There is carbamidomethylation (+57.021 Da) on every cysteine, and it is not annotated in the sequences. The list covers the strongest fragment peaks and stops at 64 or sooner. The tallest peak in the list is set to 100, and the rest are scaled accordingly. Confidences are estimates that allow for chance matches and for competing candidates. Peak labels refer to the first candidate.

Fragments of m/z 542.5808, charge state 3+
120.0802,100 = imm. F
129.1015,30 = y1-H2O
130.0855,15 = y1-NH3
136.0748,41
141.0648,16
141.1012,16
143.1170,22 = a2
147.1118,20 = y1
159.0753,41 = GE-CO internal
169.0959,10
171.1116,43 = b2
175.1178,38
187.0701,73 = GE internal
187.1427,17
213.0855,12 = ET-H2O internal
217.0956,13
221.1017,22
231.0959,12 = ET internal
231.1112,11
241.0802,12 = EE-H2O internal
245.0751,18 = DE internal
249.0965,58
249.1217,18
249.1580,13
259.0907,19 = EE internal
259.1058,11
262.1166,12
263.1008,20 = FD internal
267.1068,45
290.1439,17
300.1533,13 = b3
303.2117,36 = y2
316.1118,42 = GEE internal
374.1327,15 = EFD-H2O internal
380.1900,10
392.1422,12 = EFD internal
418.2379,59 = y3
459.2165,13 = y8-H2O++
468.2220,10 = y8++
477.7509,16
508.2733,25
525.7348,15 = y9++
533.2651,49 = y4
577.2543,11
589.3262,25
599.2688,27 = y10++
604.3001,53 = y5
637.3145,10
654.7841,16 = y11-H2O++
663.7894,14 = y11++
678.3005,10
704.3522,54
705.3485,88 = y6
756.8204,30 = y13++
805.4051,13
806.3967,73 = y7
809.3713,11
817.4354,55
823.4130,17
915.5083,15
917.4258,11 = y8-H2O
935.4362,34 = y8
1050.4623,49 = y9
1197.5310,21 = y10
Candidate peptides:
#1 LGEEFDETTADDRK (high)
Modifications: none
Chemical formula: C67H104N18O29
Monoisotopic mass: 1624.7217 Da
Share of listed intensity explained: 64%
Bonds covered: 13 of 13
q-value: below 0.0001

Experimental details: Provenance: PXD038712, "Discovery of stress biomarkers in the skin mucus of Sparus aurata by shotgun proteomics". Sample origin: Sparus aurata. The sample: material: skin mucus; treatment: hypoxia. Peptides were generated by digestion with trypsin. Spectra from Q Exactive.